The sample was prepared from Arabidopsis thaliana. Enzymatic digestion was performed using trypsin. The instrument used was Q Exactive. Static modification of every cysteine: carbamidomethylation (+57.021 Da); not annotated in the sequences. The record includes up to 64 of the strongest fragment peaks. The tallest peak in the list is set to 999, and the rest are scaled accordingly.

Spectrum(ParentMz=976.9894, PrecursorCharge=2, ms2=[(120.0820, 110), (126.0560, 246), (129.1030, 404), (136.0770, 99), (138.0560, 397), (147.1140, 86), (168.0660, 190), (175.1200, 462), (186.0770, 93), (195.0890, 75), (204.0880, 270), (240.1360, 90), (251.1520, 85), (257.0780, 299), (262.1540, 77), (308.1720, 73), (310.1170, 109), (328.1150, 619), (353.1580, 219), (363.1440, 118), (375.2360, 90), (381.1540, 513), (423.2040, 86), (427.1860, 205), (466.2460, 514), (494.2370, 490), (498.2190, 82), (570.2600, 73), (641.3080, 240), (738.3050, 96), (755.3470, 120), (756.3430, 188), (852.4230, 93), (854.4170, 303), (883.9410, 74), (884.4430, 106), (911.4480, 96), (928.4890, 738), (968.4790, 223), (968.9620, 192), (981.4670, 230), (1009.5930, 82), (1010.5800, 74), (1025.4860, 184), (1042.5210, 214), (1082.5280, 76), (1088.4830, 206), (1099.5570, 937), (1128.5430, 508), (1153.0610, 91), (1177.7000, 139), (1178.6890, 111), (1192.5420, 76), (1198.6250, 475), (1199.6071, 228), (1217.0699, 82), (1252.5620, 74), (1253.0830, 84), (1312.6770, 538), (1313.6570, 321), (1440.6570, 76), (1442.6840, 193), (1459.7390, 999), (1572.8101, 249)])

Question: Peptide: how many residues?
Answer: It contains 18 residues.

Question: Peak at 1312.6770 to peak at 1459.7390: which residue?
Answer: The step is 147.0620; phenylalanine (F) has residue mass 147.0684 and matches it.

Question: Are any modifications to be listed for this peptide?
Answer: Yes, it has deamidation on N2.

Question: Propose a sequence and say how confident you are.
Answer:
1. AN[Deamidated]GHIFNVGNPNNEVTVR | 0.90

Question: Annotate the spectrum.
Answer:
175.1200  y(1)+
375.2360  y(3)+
928.4890  y(8)+
1042.5210  y(9)+
1099.5570  y(10)+
1198.6250  y(11)+
1312.6770  y(12)+
1459.7390  y(13)+
1572.8101  y(14)+
883.9410  y(16)++
381.1540  b(4)+
494.2370  b(5)+
641.3080  b(6)+
755.3470  b(7)+
854.4170  b(8)+
911.4480  b(9)+
1025.4860  b(10)+
1082.5280  y(10)-NH3+
1442.6840  y(13)-NH3+
363.1440  b(4)-H2O+
353.1580  a(4)+
466.2460  a(5)+
968.4790  precursor-NH3++
195.0890  internal GH
251.1520  internal HI
308.1720  internal GHI
310.1170  internal N[Deamidated]GH
423.2040  internal N[Deamidated]GHI
120.0820  immonium F
884.4430  y(16)++ isotope

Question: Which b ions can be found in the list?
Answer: b4, b5, b6, b7, b8, b9 and b10.

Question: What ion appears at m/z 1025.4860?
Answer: Peak m/z 1025.4860 -> b(10)+: the first 10 residues (ANGHIFNVGN), charge 1+.

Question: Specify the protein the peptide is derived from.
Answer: UDP-D-apiose/UDP-D-xylose synthase 1 (AXS1, Q9ZUY6), residues 282 to 299 (other genes whose proteins hold it: 3).

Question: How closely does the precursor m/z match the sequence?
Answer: The mass error is +7.3 ppm, as the calculated m/z is 976.9823.